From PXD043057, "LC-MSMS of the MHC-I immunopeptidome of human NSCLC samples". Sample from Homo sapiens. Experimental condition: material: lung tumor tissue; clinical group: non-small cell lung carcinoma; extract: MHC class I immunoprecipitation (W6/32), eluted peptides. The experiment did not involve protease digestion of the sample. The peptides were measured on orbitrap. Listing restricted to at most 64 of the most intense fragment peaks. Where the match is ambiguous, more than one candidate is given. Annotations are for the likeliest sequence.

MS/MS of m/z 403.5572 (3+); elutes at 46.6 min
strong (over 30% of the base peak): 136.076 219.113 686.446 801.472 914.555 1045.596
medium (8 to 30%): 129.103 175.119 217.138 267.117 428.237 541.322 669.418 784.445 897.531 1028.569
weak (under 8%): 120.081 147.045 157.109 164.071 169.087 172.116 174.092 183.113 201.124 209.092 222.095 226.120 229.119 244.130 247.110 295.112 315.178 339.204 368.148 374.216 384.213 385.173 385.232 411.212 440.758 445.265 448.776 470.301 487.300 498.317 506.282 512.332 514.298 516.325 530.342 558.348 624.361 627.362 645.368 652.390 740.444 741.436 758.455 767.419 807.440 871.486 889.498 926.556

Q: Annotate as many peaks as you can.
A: 175.119 is y1 | 445.265 is y3 | 558.348 is y4 | 686.446 is y5 | 801.472 is y6 | 914.555 is y7 | 1045.596 is y8 | 295.112 is b2 | 157.109 is y1-H2O | 428.237 is y3-NH3 | 541.322 is y4-NH3 | 669.418 is y5-NH3 | 784.445 is y6-NH3 | 897.531 is y7-NH3 | 448.776 is y7-H2O^2 | 1028.569 is y8-NH3 | 514.298 is y8-H2O^2 | 267.117 is a2 | 201.124 is internal-LD-CO | 229.119 is internal-LD | 244.130 is internal-DK | 470.301 is internal-LDKI | 512.332 is internal-KINR | 136.076 is Imm-Y

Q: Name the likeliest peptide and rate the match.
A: YMLDKINRR (0.99)

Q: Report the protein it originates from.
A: Translocating chain-associated membrane protein 1 (TRAM1, Q15629), residues 100 to 108.

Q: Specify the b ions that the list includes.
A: b2.